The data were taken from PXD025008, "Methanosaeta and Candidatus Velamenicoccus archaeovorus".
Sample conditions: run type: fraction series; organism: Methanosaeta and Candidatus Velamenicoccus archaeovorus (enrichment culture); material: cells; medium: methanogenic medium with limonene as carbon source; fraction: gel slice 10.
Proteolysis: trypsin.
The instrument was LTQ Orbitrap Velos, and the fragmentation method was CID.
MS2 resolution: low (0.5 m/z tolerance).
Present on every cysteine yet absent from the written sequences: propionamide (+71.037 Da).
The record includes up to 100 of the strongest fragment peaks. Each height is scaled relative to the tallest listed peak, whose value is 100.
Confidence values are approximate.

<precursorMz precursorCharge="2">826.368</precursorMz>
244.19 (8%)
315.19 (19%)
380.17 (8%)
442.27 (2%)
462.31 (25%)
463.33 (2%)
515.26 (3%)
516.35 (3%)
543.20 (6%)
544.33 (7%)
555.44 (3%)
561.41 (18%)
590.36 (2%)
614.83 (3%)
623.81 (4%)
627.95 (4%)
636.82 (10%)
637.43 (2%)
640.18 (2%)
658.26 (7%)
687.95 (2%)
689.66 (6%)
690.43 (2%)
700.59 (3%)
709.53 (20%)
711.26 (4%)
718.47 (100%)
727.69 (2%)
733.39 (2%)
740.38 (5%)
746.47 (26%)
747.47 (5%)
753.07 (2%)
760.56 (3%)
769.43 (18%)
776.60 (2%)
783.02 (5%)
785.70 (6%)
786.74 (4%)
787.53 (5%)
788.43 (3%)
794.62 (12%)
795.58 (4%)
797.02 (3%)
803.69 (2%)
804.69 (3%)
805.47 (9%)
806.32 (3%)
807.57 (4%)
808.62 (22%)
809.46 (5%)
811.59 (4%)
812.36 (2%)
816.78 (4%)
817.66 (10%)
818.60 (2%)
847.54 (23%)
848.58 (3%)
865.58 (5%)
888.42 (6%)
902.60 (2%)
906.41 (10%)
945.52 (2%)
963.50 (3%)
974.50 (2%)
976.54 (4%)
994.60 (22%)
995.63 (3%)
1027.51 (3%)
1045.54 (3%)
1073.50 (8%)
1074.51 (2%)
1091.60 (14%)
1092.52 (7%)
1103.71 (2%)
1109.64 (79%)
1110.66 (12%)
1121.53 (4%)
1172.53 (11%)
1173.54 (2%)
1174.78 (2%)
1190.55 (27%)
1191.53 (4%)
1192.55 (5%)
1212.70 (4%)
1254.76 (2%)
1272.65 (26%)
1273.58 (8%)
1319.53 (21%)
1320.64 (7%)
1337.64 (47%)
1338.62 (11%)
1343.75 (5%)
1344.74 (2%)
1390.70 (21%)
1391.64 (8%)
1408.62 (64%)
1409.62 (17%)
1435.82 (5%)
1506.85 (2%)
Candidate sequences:
1) SEYYDM(+15.99)TGQVFAPK 99%
Modifications: oxidation on M6; Formula: C74H106N16O25S; Calculated mass: 1650.7236 Da; Explained intensity: 74%; Backbone bonds with an ion: 11 of 13; Measured neutral mass: 1650.721 Da; Residues the ladder does not order: S1-E2, P13-K14
Fragment annotation:
244.19,y2
315.19,y3
380.17,b3
462.31,y4
463.33,y4 iso1
515.26,a4
543.20,b4
561.41,y5
636.82,y11(2+)
658.26,b5
709.53,y12-H2O(2+)
718.47,y12(2+)
746.47,y7
747.47,y7 iso1
805.47,b6
806.32,b6 iso1
817.66,precursor-H2O(2+)
847.54,y8
848.58,y8 iso1
888.42,b7-H2O
906.41,b7
963.50,b8
976.54,y9-H2O
994.60,y9
995.63,y9 iso1
1073.50,b9-H2O
1091.60,y10-H2O or b9
1109.64,y10
1110.66,y10 iso1
1172.53,b10-H2O
1190.55,b10
1191.53,b10 iso1
1272.65,y11
1273.58,y11 iso1
1319.53,b11-H2O
1337.64,b11
1338.62,b11 iso1
1390.70,b12-H2O
1408.62,b12
1409.62,b12 iso1
1435.82,y12